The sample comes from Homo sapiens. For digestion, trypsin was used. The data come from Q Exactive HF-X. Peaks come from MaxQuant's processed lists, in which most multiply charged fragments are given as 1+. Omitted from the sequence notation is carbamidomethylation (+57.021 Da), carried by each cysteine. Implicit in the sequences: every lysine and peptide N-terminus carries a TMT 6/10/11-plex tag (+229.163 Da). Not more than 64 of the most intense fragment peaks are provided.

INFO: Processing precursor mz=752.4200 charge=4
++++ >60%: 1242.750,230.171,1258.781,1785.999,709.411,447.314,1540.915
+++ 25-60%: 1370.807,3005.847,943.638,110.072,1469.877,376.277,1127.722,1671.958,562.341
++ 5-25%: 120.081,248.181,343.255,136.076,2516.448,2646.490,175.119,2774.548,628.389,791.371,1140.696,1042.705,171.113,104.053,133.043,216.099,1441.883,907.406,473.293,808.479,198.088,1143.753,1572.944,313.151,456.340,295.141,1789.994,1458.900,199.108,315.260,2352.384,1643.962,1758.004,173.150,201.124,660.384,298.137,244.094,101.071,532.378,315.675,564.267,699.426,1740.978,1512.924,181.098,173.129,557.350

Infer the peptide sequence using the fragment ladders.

With m/z 752.4200 and charge 4+, the precursor has a neutral mass of 3005.651 Da.

From a start of water plus a proton (19.018), the y ions read from the C-terminal end:
y1 376.277: +357.259 = K(+229.16)
y2 447.314: +71.037 = A
y3 562.341: +115.027 = D
y4 709.411: +147.070 = F
y5 808.479: +99.068 = V
The last y ion falls 2198.18 short of MH+, which corresponds to unidentified residues

The b-ion series, read from the N-terminus, with a start of 1.007 (one proton):
b1 343.255: +342.248 = L/I with the terminal +229.16
b2 456.340: +113.085 = L/I
b4 628.389: +172.049 = possibly D + G (order not shown)
b5 699.426: +71.037 = A
b7 1127.722: +428.296 = possibly A + K(+229.16) (order not shown)
b8 1242.750: +115.028 = a gap consistent with D
b9 1370.807: +128.057 = Q
b10 1469.877: +99.070 = V
b11 1540.915: +71.038 = A
b12 1671.958: +131.043 = M
b13 1785.999: +114.041 = N

The complement of y 808.479 lies 413.19 from b 1785.999: unidentified residues

These singly charged ions give only part of the sequence: LL(172.049 Da)A(428.296 Da)(115.028 Da)QVAMN(413.19 Da)VFDAK. L is written for L/I.

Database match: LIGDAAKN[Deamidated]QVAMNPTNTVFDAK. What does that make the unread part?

172.049: GD, 172.048 by calculation
428.296: AK[TMT6plex], 428.295 by calculation
115.028: N[Deamidated], 115.027 by calculation
413.19: PTNT, 413.191 by calculation
Whole peptide: calculated 3005.646 Da, measured 3005.651.

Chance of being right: 98%
Labelled peaks: 101.071 immonium Q, 104.053 immonium M, 120.081 immonium F, 171.113 internal-IG, 173.129 internal-TV-28, 181.098 internal-PT-18, 198.088 internal-TN-18, 199.108 internal-PT, 201.124 internal-TV, 216.099 internal-TN, 230.171 tag ion, 244.094 internal-N[Deamidated]Q, 295.141 internal-NPT-18, 313.151 internal-NPT, 315.260 a1, 343.255 b1, 376.277 y1, 447.314 y2, 456.340 b2, 473.293 internal-KN[Deamidated], 562.341 y3, 628.389 b4, 699.426 b5, 709.411 y4, 808.479 y5, 1127.722 b7, 1242.750 b8, 1370.807 b9, 1441.883 a10, 1469.877 b10, 1512.924 a11, 1540.915 b11, 1643.962 a12, 1671.958 b12, 1758.004 a13, 1785.999 b13